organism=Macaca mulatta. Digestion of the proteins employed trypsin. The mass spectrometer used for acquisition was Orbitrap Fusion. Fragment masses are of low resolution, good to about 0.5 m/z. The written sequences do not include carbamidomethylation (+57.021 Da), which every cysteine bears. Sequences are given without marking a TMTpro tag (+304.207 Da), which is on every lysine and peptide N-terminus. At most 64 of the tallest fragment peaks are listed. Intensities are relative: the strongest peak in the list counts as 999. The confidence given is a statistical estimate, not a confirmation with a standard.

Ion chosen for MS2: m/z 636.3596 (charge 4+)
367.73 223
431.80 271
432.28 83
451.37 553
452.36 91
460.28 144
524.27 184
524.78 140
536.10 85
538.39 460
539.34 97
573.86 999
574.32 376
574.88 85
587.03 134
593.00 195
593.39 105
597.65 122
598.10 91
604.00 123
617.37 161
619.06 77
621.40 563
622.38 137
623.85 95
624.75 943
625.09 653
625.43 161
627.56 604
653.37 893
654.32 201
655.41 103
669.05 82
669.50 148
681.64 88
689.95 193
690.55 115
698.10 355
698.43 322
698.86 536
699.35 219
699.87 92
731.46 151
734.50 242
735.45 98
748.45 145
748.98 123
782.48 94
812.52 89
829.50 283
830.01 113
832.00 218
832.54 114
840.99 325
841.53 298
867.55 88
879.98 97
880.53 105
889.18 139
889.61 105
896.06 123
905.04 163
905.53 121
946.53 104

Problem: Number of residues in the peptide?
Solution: 18 amino acid residues.

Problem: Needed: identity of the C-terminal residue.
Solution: K, lysine.

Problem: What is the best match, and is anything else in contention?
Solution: TSQIQGQVSEVTLTLDSK
Confidence in the match: 0.99
Other possibilities: nothing close

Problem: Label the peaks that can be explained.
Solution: 451.37 = y1, 538.39 = y2, 653.37 = y3, 867.55 = y5, 698.86 = y10^2, 812.52 = y12^2, 840.99 = y13^2, 905.04 = y14^2, 621.40 = b3, 734.50 = b4, 617.37 = b9^2, 731.46 = b11^2, 889.18 = b14^2, 593.39 = a3, 748.45 = y11^2 or y4-H2O, 452.36 = y1+i, 539.34 = y2+i, 622.38 = b3+i, 654.32 = y3+i, 735.45 = b4+i

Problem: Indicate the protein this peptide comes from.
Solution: Protein-glutamine gamma-glutamyltransferase 4 (TGM4, A0A5F8AHV0), residues 529 to 546; number of other genes with the same peptide: 1.

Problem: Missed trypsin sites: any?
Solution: No, none.

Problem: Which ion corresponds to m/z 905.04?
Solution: Ion: y14^2. m/z: 905.04. Corresponds to the last 14 residues (QGQVSEVTLTLDSK), charge 2+.

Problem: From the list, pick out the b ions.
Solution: b3, b4, b9, b11 and b14.